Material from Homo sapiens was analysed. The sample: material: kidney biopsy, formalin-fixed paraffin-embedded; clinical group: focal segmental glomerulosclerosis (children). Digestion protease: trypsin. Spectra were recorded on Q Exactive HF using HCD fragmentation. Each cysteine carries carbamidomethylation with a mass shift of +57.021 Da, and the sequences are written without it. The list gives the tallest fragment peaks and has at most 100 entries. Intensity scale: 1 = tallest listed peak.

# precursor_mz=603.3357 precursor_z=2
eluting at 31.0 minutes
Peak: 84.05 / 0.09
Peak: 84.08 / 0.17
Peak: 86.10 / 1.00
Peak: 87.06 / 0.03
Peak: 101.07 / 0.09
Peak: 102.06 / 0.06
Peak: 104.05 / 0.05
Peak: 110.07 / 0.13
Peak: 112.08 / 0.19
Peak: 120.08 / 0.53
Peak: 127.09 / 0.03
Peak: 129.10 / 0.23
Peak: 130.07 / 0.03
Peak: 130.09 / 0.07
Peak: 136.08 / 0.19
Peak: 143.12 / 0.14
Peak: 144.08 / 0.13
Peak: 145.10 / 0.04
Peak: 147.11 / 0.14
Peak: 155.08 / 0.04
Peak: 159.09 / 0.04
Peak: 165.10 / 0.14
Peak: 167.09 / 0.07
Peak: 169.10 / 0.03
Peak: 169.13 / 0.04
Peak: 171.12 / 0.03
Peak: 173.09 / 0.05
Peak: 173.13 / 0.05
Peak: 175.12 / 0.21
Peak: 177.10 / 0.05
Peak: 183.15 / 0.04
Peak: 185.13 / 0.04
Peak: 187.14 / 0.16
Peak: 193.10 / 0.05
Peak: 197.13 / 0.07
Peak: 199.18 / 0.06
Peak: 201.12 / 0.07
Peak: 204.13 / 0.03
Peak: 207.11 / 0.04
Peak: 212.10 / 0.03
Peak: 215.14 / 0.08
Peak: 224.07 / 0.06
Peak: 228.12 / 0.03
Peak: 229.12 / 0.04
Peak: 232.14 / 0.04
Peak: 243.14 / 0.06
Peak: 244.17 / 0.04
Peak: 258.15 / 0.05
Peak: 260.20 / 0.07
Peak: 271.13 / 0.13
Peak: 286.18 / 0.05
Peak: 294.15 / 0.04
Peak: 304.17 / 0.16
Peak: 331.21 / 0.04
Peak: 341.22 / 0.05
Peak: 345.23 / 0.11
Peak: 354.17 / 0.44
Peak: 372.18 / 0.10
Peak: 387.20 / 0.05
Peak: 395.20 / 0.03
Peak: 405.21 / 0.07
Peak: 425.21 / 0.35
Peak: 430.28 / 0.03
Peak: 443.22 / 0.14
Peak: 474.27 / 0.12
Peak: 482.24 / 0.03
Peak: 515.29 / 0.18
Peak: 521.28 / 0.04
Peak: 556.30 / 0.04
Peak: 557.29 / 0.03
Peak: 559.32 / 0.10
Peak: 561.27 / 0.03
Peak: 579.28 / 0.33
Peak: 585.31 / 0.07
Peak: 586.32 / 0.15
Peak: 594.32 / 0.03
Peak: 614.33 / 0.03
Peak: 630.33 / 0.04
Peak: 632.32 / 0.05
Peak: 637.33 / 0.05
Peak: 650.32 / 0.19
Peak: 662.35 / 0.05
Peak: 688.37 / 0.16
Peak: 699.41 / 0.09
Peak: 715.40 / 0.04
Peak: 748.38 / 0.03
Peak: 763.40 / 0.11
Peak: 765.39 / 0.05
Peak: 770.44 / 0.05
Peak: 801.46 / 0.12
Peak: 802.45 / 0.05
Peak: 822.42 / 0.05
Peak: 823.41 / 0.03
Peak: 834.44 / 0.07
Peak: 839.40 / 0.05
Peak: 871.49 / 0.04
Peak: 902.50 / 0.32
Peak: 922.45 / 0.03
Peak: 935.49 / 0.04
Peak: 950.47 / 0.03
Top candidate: FK(fo)TIEEVVGR, favoured; else (fo)-FKTIEEVVGR, outside chance
Too few site-determining ions to place the modification firmly.
Protein: Aldehyde dehydrogenase, mitochondrial (ALDH2, P05091); Residues: 427-436; Organism: Homo sapiens
Fragment assignments (first sequence):
- imm. E-H2O, 84.05
- imm. L/I, 86.10
- imm. E, 102.06
- imm. F, 120.08
- y1, 175.12
- y2, 232.14
- b2, 304.17
- y3, 331.21
- internal IEE-H2O, 354.17
- internal IEE, 372.18
- b3-H2O, 387.20
- b3, 405.21
- y4, 430.28
- y5, 559.32
- prec-H2O²⁺, 594.32
- y6, 688.37
- y7, 801.46
- y8, 902.50